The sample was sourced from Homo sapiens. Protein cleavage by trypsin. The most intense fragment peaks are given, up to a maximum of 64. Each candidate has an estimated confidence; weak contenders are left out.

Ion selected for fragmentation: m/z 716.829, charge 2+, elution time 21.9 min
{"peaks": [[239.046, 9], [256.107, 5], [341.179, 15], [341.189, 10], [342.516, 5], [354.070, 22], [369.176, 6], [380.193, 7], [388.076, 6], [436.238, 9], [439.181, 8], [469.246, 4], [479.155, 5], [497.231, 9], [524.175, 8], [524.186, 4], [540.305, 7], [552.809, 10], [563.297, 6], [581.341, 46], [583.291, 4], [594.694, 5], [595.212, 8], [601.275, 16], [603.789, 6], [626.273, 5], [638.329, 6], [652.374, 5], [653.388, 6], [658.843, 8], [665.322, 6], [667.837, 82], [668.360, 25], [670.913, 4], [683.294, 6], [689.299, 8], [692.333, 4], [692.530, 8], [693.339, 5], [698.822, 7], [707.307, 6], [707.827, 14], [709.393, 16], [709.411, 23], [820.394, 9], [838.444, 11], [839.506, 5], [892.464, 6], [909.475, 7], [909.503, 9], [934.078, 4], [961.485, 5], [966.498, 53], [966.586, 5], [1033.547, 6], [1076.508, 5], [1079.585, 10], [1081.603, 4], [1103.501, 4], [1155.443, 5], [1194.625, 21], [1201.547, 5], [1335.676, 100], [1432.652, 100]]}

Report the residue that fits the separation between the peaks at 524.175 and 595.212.
Delta = 71.037; match: alanine (A) (residue mass 71.037).

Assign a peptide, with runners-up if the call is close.
S(ph)ADIGAEGAPSHLK - 0.99

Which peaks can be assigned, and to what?
- y5, 581.341
- y6 +A, 652.374
- y7 +G, 709.393
- y8 +E, 838.444
- y9 +A, 909.475
- y10 +G, 966.498
- y11 +I, 1079.585
- y11(2+), 540.305
- y12 +D, 1194.625
- b2 +S(ph)A, 239.046
- b3 +D, 354.070
- b5 +IG, 524.175
- b6 +A, 595.212
- y9-NH3, 892.464
- b4-H3PO4, 369.176
- b6-H3PO4, 497.231
- b7-H3PO4, 626.273
- b8-H3PO4, 683.294
- b12-H2O, 1155.443
- precursor-H3PO4(2+), 667.837
- precursor-H2O(2+), 707.827
- precursor, 1432.652

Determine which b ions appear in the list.
b2, b3, b5 and b6.